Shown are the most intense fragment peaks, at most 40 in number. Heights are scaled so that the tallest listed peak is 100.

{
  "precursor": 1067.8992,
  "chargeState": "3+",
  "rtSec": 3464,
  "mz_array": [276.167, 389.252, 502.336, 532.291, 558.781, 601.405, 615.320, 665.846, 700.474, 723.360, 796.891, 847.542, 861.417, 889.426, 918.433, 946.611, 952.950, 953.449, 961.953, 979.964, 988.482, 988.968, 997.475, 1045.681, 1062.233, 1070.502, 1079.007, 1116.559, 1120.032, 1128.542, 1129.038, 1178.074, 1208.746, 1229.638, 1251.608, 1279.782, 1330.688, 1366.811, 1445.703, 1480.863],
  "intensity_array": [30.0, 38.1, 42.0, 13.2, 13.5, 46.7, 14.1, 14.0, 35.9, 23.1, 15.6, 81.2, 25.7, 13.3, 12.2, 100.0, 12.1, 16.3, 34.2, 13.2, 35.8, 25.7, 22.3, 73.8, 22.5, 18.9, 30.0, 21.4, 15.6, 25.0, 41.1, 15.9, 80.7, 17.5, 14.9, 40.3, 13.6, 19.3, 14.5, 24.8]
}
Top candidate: VEFRPMEVQLTDFENSAYVVFVVLLTR
How sure: high
Not ruled out: n/a
Calculated monoisotopic mass: 3200.6580 Da; Error: +5.5 ppm; Matched intensity: 92%; Source protein: Glutamate--cysteine ligase catalytic subunit (GCLC, P48506); Observed mass: 3200.676 Da
Explained peaks: y2 276.167; y3 389.252; y4 502.336; b4 532.291; b9++ 558.781; y5 601.405; b10++ 615.320; b11++ 665.846; y6 700.474; b12++ 723.360; b13++ 796.891; y7 847.542; b14++ 861.417; b7 889.426; b15++ 918.433; y8 946.611; b16-H2O++ 952.950; b16-NH3++ 953.449; b16++ 961.953; b17-NH3++ 988.968; b17++ 997.475; y9 1045.681; b18++ 1079.007; b9 1116.559; b19-NH3++ 1120.032; b19++ 1128.542; b19++ isotope 1129.038; b20++ 1178.074; y10 1208.746; b10 1229.638; b21++ 1251.608; y11 1279.782; b11 1330.688; y12 1366.811; b12 1445.703; y13 1480.863

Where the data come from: organism=Homo sapiens. The enzyme used for digestion was trypsin. Fragment ions were generated by HCD.